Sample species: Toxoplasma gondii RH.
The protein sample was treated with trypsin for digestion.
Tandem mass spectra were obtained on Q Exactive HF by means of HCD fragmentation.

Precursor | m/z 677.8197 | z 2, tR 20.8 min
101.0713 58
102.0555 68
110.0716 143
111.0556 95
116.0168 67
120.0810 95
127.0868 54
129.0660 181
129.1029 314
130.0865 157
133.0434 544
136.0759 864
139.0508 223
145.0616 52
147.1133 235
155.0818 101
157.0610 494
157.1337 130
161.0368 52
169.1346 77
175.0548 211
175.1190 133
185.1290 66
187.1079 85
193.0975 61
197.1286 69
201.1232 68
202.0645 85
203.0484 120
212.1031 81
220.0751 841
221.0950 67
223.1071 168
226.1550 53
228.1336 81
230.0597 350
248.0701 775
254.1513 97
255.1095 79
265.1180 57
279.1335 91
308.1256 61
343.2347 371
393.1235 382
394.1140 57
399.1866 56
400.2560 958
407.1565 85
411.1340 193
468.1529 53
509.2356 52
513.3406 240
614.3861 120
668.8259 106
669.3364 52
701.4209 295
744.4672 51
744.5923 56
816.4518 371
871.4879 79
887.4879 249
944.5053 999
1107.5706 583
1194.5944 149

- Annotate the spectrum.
  y1 +K = 147.1133, y3 +PV = 343.2347, y4 +G = 400.2560, y5 +L = 513.3406, y6 +T = 614.3861, y7 +S = 701.4209, y8 +D = 816.4518, y9 +A = 887.4879, y10 +G = 944.5053, y11 +Y = 1107.5706, y12 +S = 1194.5944, b2 +C(+57.02)S = 248.0701, b3 +Y = 411.1340, b4 +G = 468.1529, y1-H2O = 129.1029, y1-NH3 = 130.0865, b2-H2O = 230.0597, b3-H2O = 393.1235, a1 = 133.0434, a2 = 220.0751, internal GA-CO = 101.0713, internal GP-CO = 127.0868, internal GA = 129.0660, internal GP = 155.0818, internal PV-CO = 169.1346, internal PV = 197.1286, internal GPV = 254.1513, internal SYG = 308.1256, internal YGAD = 407.1565, imm Y = 136.0759

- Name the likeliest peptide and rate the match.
  C(+57.02)SYGADSTLGPVK [0.99]

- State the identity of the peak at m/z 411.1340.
  The ion observed at m/z 411.1340 is b3. It represents the first 3 residues (CSY), charge 1+.

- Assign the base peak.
  Ion y10 is the peak at m/z 944.5053: the last 10 residues (GADSTLGPVK), charge 1+.

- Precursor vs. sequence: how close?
  Calculated m/z 677.8190 implies an error of +1.0 ppm.